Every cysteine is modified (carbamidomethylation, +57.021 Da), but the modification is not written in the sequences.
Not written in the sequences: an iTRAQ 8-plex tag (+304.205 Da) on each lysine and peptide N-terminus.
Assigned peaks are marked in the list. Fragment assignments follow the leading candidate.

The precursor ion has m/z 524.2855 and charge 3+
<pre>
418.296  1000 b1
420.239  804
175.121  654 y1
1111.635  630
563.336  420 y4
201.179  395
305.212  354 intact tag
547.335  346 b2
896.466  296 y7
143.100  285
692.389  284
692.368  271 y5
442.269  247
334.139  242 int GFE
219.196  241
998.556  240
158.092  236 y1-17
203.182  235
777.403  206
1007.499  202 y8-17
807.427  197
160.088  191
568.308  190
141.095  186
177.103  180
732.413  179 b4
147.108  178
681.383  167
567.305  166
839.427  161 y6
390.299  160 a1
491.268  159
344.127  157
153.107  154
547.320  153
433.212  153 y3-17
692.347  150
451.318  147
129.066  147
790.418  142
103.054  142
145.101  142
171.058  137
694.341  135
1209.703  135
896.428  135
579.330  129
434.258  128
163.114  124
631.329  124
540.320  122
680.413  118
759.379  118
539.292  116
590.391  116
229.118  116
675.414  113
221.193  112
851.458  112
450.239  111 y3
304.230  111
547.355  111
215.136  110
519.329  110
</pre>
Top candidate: LEQGFELQFR
Confidence in the match: very high
Other possibilities: none close
Mods: only the fixed ones
Calculated monoisotopic mass: 1569.8458 Da
Intensity explained: 35%
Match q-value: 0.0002
Protein: Glycogen debranching enzyme (Agl, F8VPN4)
Position in protein: 25-34
Protein's organism: Mus musculus
Measured neutral mass: 1569.835 Da
Residues the ladder does not order: Q8-F9

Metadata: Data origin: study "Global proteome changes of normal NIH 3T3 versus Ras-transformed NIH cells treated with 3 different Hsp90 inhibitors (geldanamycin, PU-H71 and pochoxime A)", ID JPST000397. The biological material was derived from Mus musculus. Sample details: material: cultured fibroblast cells; time: 24 h treatment; medium: DMEM with 10% fetal bovine serum; mixed in run: normal NIH-3T3 and Ras-transformed NIH-3T3 cells treated with vehicle (DMSO), geldanamycin, PU-H71 or pochoxime A. Protease used: trypsin. The peptides were measured on TripleTOF 5600.